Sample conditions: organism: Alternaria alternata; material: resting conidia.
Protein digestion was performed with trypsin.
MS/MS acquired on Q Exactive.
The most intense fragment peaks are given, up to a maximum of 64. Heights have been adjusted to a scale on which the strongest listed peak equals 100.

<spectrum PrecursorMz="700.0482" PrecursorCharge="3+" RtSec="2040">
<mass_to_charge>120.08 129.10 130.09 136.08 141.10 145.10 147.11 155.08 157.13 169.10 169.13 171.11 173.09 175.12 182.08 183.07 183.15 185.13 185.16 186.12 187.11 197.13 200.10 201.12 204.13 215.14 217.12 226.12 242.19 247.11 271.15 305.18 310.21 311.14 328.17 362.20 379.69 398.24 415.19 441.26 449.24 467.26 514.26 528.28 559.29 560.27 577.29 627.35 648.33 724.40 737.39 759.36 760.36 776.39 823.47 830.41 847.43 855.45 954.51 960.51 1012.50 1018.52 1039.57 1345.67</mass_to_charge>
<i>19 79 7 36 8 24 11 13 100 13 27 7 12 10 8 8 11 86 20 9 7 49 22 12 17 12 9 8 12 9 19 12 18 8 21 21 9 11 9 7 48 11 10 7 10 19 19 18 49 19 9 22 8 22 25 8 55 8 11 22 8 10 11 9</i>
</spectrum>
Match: AIMPVIKGNDVIAQAQSGTGK (confident, 99%)
PTMs: none; Formula: C90H156N26O29S; Theoretical neutral mass: 2097.1252 Da; Error: -1.2 ppm; Matched intensity: 67%; Cleavages seen: 14 of 20; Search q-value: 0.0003; Residues the ladder does not order: A1-I2, M3-I6, G8-D10
Fragment assignments:
ion	m/z
y1	147.11
y2	204.13
y3	305.18
y4	362.20
y5	449.24
y6	577.29
y7	648.33
y8	776.39
y9	847.43
y10	960.51
y14	1345.67
y15²⁺	737.39
b2	185.13
b10	1039.57
y1-H2O	129.10
y1-NH3	130.09
y2-H2O	186.12
y2-NH3	187.11
y4-NH3²⁺	173.09
y6-H2O	559.29
y6-NH3	560.27
y8-NH3	759.36
y8-H2O²⁺	379.69
a2	157.13
internal PV-CO	169.13
internal PV	197.13
internal AQ	200.10
internal IK	242.19
internal PVI	310.21
internal MPV	328.17
internal KGND	415.19
internal IMPV	441.26